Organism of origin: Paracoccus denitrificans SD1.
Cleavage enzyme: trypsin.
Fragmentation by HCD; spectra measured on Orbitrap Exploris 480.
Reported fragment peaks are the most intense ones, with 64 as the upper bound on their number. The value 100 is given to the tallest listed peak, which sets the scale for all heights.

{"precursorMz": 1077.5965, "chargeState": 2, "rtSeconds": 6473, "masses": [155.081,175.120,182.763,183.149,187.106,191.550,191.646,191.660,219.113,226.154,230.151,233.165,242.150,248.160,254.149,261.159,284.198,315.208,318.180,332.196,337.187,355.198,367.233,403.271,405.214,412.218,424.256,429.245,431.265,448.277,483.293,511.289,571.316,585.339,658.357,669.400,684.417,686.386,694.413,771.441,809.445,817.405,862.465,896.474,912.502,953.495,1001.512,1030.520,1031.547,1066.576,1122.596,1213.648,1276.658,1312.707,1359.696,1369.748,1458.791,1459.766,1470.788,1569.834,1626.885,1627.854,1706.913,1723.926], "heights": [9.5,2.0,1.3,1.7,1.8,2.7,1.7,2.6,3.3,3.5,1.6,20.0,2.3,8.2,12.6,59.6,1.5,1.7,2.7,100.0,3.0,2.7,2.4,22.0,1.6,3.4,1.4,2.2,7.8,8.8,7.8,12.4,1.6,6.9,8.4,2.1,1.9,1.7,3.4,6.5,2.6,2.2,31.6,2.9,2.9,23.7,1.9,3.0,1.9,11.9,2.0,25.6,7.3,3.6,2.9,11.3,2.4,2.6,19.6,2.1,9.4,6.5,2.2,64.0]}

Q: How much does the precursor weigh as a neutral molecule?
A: The expression (m/z − 1.00728) × 2 evaluates to 2153.178 Da.

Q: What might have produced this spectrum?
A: IFAVPGVTGVFLGSDFVTVTK
Match confidence: 0.99

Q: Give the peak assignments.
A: 248.160 y2 | 448.277 y4 | 694.413 y6 | 809.445 y7 | 896.474 y8 | 953.495 y9 | 1066.576 y10 | 1213.648 y11 | 1312.707 y12 | 1369.748 y13 | 1470.788 y14 | 1626.885 y16 | 1723.926 y17 | 862.465 y17²⁺ | 261.159 b2 | 332.196 b3 | 431.265 b4 | 585.339 b6 | 1706.913 b17 | 230.151 y2-H2O | 233.165 a2 | 403.271 a4 | 155.081 int PG | 219.113 int FA | 254.149 int VPG | 318.180 int FAV | 355.198 int PGVT | 405.214 int TGVF | 412.218 int PGVTG | 511.289 int PGVTGV